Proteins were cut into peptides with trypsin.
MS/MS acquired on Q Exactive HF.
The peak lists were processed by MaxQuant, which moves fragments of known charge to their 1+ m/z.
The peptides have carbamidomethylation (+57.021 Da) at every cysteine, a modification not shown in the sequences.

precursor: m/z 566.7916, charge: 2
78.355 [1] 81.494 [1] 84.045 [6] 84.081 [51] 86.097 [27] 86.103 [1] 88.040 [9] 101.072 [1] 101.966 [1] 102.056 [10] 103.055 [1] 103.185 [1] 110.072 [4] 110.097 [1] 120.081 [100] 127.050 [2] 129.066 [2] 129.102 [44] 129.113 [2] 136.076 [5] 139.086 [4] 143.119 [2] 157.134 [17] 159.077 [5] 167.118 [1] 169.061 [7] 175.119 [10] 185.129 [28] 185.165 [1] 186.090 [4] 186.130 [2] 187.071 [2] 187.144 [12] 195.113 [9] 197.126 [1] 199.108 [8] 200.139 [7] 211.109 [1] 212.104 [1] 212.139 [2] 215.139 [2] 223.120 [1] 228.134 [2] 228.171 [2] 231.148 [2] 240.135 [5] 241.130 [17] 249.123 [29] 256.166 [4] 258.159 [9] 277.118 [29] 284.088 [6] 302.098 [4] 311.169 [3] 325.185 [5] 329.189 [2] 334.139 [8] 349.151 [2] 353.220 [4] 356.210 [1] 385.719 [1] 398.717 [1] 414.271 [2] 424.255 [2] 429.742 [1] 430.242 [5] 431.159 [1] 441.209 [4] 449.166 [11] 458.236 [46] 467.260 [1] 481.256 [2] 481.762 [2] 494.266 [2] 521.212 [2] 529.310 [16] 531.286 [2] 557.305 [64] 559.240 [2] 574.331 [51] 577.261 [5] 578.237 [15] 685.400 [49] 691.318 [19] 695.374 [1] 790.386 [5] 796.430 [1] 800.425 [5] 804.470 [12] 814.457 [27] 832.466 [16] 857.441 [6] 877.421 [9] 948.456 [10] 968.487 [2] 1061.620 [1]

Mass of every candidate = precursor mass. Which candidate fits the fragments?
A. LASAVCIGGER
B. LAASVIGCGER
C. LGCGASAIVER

B (LAASVIGCGER). Matched b and y ions stand at 6 for A, 9 for B and 1 for C.

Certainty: 99%
Assigned peaks: 84.05 is imm E-H2O; 86.10 is imm L/I; 102.06 is imm E; 129.11 is imm R; 157.13 is a2; 167.12 is b2-H2O; 175.12 is y1; 185.13 is b2; 228.17 is a3; 256.17 is b3; 325.19 is b4-H2O; 424.26 is b5-H2O; 521.21 is y4; 578.24 is y5; 691.32 is y6; 790.39 is y7; 877.42 is y8; 948.46 is y9